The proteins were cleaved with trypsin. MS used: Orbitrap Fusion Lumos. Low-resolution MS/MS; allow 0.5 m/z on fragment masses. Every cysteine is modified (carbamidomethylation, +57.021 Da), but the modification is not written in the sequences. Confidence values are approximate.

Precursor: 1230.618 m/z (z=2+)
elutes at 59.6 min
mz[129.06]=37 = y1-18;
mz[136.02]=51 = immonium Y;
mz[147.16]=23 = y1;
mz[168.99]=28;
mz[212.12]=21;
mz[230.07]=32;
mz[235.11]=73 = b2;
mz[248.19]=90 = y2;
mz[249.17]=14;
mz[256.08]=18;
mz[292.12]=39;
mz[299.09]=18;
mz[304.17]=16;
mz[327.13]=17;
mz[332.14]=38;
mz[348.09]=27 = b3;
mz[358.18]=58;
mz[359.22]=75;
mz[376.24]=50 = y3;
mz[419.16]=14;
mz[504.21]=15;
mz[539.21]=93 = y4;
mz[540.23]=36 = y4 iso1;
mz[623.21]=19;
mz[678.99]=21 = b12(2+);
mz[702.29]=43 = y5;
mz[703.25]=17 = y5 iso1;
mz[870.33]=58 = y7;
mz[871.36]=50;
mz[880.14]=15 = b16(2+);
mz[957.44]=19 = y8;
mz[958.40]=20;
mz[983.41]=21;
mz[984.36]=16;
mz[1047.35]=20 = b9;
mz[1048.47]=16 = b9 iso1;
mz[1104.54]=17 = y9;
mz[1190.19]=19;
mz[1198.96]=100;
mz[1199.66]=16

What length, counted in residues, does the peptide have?
21 residues long.

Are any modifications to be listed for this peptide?
Yes, the peptide has oxidation on M2.

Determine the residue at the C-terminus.
Residue: lysine (K).

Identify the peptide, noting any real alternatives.
SM[Oxidation]IQNEATRPLVFSPAYYQTK - firm

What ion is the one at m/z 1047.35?
The ion b9 gives the peak at m/z 1047.35; it corresponds to the first 9 residues (SMIQNEATR), charge 1+.

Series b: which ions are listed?
b2, b3, b9, b12 and b16.

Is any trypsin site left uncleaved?
No missed cleavages.

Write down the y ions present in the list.
y1, y2, y3, y4, y5, y7, y8 and y9.